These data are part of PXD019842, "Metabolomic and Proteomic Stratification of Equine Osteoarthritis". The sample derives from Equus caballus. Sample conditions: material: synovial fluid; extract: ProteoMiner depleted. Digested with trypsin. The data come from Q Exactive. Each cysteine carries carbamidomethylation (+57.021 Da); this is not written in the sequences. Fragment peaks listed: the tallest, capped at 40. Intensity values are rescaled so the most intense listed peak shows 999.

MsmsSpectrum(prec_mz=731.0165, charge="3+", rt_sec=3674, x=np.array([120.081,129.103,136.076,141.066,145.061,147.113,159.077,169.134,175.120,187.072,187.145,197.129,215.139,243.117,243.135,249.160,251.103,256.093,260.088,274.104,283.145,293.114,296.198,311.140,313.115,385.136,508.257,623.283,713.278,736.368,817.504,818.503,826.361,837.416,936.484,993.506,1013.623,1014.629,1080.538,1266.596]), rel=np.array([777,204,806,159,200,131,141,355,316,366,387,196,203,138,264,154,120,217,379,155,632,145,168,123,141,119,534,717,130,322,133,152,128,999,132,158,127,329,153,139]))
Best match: FYEGSELVADSGVTIDTTMR (high, 99%)
Modifications: none
Share of listed intensity explained: 78%
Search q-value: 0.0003
Species: Equus caballus
Order taken from the database: F1-Y2, E3-E6, A9-D10, T17-M19
Ions assigned: 175.120 -> y1, 508.257 -> y4, 623.283 -> y5, 736.368 -> y6, 837.416 -> y7, 936.484 -> y8, 993.506 -> y9, 1080.538 -> y10, 1266.596 -> y12, 311.140 -> b2, 713.278 -> b6, 826.361 -> b7, 283.145 -> a2, 145.061 -> GS internal, 159.077 -> EG-CO internal, 187.072 -> EG internal, 187.145 -> TI-CO internal, 197.129 -> TI-H2O internal, 215.139 -> TI internal, 243.135 -> EL internal, 256.093 -> EGS-H2O internal, 260.088 -> DSG internal, 274.104 -> EGS internal, 293.114 -> YE internal, 120.081 -> F immonium, 136.076 -> Y immonium